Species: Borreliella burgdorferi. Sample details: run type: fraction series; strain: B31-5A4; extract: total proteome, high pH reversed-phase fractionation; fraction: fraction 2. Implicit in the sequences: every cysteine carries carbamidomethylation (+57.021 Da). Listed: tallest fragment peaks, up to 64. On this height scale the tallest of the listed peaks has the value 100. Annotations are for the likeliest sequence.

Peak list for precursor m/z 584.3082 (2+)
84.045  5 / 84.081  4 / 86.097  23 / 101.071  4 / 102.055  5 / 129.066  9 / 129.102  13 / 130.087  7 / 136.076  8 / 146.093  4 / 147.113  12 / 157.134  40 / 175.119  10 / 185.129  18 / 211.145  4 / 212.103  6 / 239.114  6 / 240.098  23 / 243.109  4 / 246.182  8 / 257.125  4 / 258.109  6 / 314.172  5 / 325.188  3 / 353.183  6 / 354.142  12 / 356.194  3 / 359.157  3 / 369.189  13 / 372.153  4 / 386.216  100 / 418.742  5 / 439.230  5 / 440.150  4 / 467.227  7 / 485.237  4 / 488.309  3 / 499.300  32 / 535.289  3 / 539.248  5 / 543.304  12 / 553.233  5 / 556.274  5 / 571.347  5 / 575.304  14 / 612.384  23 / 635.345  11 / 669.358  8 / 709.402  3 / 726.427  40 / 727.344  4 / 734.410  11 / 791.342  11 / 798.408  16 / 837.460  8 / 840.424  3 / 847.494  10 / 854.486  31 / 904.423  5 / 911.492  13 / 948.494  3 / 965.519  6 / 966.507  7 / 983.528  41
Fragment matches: 84.045 (immonium E-H2O); 84.081 (immonium K-NH3); 86.097 (immonium L/I); 101.071 (a1); 102.055 (immonium E); 129.102 (y1-H2O); 130.087 (y1-NH3); 136.076 (immonium Y); 147.113 (y1); 239.114 (b2-H2O); 240.098 (b2-NH3); 246.182 (y2); 257.125 (b2); 353.183 (b3-NH3); 440.150 (internal-YM[+15.9949]E); 488.309 (y4); 553.233 (internal-LYM[+15.9949]E); 571.347 (y5-CH4SO); 575.304 (parent-H2O^2); 635.345 (y5); 734.410 (y6-CH4SO); 791.342 (b6-H2O); 798.408 (y6); 847.494 (y7-CH4SO); 904.423 (b7-H2O); 911.492 (y7)
ID: QQLYM[+15.9949]EIVK (confidence 0.99)
Modified residues: oxidation on M5; Formula: C52H86N12O16S; Precursor mass error: +1.1 ppm; Residues whose order the peaks leave open: E6-I7